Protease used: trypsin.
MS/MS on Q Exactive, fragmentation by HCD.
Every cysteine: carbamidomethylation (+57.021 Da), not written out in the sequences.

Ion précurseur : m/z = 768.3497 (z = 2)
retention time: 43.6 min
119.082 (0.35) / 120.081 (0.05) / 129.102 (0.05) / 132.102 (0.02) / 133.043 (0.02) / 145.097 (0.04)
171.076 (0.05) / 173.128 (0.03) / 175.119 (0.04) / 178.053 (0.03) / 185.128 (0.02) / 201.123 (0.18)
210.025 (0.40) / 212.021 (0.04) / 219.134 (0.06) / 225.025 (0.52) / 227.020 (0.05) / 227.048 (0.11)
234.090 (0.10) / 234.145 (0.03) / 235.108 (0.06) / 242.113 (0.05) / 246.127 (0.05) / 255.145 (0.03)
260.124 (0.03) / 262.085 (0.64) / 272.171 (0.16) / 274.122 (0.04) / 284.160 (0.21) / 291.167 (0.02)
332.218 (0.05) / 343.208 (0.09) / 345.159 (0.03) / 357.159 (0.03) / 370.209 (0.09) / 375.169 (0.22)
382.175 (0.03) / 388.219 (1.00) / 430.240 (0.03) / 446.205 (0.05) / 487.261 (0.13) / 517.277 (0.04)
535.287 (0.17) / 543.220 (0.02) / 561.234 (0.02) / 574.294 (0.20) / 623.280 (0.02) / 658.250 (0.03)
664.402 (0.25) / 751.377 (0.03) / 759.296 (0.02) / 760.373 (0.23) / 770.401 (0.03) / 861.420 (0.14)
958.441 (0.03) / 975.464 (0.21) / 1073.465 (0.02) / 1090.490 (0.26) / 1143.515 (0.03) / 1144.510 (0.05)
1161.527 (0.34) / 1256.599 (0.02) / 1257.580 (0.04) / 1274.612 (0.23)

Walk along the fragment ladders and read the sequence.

The precursor ion (m/z 768.3497, charge 2+) has a neutral mass of 1534.685 Da.

y series, reading in from the C-terminus, initial value water plus a proton (19.018):
y1 175.119: +156.101 = R
y2 272.171: +97.052 = P
y3 343.208: +71.037 = A
y4 430.240: +87.032 = S
y5 487.261: +57.021 = G
y6 574.294: +87.033 = S
y7 760.373: +186.079 = W
y8 861.420: +101.047 = T
y9 975.464: +114.044 = N
y10 1090.490: +115.026 = D
y11 1161.527: +71.037 = A
y12 1274.612: +113.085 = L/I
Difference between MH+ and the last y ion: 261.08 = a gap (could be C(+57.02) + T, or M(+15.99) + N, in either order)

b ladder (N-terminus first), start = proton (1.007):
b2 262.085: +261.078 = a gap (could be C(+57.02) + T, or M(+15.99) + N, in either order)
b3 375.169: +113.084 = L/I
b4 446.205: +71.036 = A
b5 561.234: +115.029 = D

Combined: <gap 261.078>LADNTWSGSAPR. These steps give only the mass of each gap. Any L could be I.

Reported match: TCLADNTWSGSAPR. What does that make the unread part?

261.078: TC(cam), 261.078 by calculation
Calculated mass 1534.683 Da; observed 1534.685 Da.

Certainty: 99%
What each peak is: 133.043: Imm-C(cam); 175.119: y1; 185.128: internal-LA; 234.090: a2; 246.127: internal-CL-CO; 255.145: y2-NH3; 262.085: b2; 272.171: y2; 274.122: internal-CL; 343.208: y3; 345.159: internal-CLA; 357.159: b3-H2O; 375.169: b3; 430.240: y4; 446.205: b4; 487.261: y5; 543.220: b5-H2O; 561.234: b5; 574.294: y6; 658.250: b6-NH3; 759.296: b7-NH3; 760.373: y7; 861.420: y8; 958.441: y9-NH3; 975.464: y9; 1073.465: y10-NH3; 1090.490: y10; 1143.515: y11-H2O; 1144.510: y11-NH3; 1161.527: y11; 1256.599: y12-H2O; 1257.580: y12-NH3; 1274.612: y12